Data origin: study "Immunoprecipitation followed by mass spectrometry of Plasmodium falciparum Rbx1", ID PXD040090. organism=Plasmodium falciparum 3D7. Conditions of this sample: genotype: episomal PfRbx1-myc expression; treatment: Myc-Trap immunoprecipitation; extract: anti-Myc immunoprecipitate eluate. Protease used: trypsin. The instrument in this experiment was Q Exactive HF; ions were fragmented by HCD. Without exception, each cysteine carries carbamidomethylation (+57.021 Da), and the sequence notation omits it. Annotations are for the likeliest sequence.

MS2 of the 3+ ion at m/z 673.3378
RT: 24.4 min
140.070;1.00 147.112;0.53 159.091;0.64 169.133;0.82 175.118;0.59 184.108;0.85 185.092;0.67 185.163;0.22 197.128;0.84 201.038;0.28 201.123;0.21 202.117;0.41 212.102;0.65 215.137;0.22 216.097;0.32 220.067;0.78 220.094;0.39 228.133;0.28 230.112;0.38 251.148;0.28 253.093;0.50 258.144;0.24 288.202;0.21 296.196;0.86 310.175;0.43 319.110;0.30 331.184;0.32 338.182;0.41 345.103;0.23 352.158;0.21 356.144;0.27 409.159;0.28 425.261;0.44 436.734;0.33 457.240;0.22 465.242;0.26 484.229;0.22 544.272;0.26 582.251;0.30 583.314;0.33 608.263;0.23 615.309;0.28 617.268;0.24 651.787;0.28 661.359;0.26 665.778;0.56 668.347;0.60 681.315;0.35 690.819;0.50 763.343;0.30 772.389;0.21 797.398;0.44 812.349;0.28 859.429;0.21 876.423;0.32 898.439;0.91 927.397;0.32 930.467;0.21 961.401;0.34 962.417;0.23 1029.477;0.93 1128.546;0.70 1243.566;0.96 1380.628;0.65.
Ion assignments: 175.12 (y1 +R), 288.20 (y2 +I), 425.26 (y3 +H), 668.35 (y5 +NE), 797.40 (y6 +E), 898.44 (y7 +T), 1029.48 (y8 +M), 1128.55 (y9 +V), 1243.57 (y10 +D), 1380.63 (y11 +H), 690.82 (y11^2), 230.11 (b2 +QT), 212.10 (b2-18), 436.73 (b8-18^2), 202.12 (a2), 296.20 (int(PVV)), 352.16 (int(HDV)), 465.24 (int(VIHD))
Best candidate: QTPVVIHDVMTENEHIR (fairly high)
PTMs: none; Formula: C86H140N26O28S; Calculated monoisotopic mass: 2017.0051 Da; Explained intensity: 37%; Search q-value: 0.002; Source protein: SNARE protein, putative (PF3D7_1448600, Q8IKY7); Order not fixed by the main ion series: Q1-T2, P3-I6, N13-E14